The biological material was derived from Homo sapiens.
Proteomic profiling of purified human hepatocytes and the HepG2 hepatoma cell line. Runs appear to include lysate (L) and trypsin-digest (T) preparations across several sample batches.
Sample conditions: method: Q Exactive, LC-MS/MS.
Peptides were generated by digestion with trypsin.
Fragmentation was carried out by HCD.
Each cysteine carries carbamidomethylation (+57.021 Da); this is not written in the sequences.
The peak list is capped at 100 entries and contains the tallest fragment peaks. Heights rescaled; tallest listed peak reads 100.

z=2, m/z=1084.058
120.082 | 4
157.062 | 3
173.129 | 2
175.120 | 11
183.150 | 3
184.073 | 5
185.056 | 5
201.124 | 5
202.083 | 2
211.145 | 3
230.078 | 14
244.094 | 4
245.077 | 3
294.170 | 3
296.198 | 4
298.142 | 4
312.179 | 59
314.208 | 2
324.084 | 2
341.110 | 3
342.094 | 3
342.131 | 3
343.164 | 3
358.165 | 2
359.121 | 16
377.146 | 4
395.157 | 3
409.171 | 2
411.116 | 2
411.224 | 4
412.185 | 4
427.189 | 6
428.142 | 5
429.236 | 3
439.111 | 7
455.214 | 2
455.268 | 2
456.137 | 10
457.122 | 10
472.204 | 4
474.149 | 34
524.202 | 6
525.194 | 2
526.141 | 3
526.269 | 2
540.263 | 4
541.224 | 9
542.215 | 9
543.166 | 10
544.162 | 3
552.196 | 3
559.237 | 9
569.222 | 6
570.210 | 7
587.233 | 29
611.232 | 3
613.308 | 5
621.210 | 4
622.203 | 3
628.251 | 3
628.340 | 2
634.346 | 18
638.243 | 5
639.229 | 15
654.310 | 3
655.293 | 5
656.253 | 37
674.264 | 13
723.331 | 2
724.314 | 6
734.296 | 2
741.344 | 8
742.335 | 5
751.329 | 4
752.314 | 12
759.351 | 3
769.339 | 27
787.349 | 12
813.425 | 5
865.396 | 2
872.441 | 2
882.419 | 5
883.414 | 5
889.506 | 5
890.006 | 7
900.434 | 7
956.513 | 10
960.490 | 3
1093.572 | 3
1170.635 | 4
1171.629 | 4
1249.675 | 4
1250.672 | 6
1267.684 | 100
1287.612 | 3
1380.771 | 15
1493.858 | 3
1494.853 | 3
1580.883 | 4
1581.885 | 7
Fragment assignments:
175.120: y1
312.179: y2
613.308: y5
813.425: y7
960.490: y8
1170.635: y10
1267.684: y11
634.346: y11²⁺
1380.771: y12
1493.858: y13
1580.883: y14
230.078: b2
359.121: b3
474.149: b4
587.233: b5
674.264: b6
787.349: b7
900.434: b8
294.170: y2-H2O
1249.675: y11-H2O
341.110: b3-H2O
342.094: b3-NH3
456.137: b4-H2O
457.122: b4-NH3
569.222: b5-H2O
570.210: b5-NH3
656.253: b6-H2O
769.339: b7-H2O
882.419: b8-H2O
883.414: b8-NH3
202.083: a2
559.237: a5
759.351: a7
872.441: a8
173.129: IS-CO internal
183.150: IP-CO internal
201.124: IS internal
211.145: IP internal
244.094: NE internal
245.077: ED internal
296.198: ISI-H2O internal
314.208: ISI internal
358.165: EDI internal
429.236: DISI internal
455.268: PPLF internal
472.204: NEDI internal
120.082: F immonium
1171.629: y10 13C
1250.672: y11-H2O 13C
1494.853: y13 13C
1581.885: y14 13C
Best candidate: N[+0.9840]NEDISIIPPLFTVSVDHR
How sure: low
Other possibilities: NN[+0.9840]EDISIIPPLFTVSVDHR [low]
Protein: Translocon-associated protein subunit delta (SSR4, P51571) | Protein's organism: Homo sapiens | Measured neutral mass: 2166.101 Da